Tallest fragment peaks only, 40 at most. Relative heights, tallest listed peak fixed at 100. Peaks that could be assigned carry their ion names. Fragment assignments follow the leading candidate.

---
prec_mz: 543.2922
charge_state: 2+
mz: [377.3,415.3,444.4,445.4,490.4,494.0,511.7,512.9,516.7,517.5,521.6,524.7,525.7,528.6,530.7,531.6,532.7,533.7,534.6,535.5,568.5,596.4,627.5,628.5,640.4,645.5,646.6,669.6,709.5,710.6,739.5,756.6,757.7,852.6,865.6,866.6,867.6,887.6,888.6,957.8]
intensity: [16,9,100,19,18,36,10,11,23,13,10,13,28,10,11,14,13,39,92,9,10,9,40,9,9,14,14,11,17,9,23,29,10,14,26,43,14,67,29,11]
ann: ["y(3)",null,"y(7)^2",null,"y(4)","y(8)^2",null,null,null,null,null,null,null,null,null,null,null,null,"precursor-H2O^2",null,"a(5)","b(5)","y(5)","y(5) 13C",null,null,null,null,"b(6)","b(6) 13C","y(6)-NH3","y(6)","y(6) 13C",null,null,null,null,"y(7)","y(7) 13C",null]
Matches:
* VVMEHITTR - high
PTMs: none
Chemical formula: C46H80N14O14S
Calculated mass: 1084.5699 Da
Mass error: -0.1 ppm
Intensity explained: 57%
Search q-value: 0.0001
Precursor neutral mass: 1084.570 Da
Order not fixed by the main ion series: T7-R9

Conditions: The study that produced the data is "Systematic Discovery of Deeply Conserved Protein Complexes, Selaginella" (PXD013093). Sample source (organism): Selaginella moellendorffii. Recorded for this sample: run type: fraction series; material: green tissue; extract: native protein extract, size exclusion chromatography; fraction: SEC fraction 26. The protease used was trypsin. Instrument used: Orbitrap Fusion Lumos. Expect fragment mass errors of up to 0.5 m/z.